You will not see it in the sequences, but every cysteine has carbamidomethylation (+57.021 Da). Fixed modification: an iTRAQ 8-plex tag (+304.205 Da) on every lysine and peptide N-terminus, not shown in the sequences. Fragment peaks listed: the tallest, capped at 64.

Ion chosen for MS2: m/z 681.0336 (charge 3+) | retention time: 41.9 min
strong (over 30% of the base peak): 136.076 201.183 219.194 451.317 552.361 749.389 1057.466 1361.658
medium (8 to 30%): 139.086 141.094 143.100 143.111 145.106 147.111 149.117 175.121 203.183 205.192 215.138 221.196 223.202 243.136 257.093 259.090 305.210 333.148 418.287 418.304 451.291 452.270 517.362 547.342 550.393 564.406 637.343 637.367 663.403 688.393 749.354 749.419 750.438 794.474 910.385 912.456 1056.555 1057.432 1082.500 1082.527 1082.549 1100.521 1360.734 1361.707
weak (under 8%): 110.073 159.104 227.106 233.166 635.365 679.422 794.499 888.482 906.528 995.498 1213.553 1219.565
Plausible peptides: {"LESDYTSFLETK": "firm"}
Error: -4.3 ppm | Protein match: Exocyst complex component 3 like 4 (EXOC3L4, A0ABI7X174) | Position in protein: 376-387 | Protein's organism: Felis catus | Observed mass: 2040.079 Da | Stretches of unproven order: S3-D4, T6-S7, L9-E10
Peak annotations: 451.317 is y(1) | 749.389 is b(4) | 136.076 is imm(Y) | 552.361 is y(2) | 305.210 is intact tag | 1082.527 is b(7)-18 | 547.342 is b(2) | 912.456 is b(5) | 418.304 is b(1) | 1100.521 is b(7) | 663.403 is y(3)-18 | 794.499 is y(4) | 995.498 is b(6)-18

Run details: organism=Felis catus. Recorded for this sample: time: 7 days post-infection. Protease used: trypsin. Data acquired on TripleTOF 5600.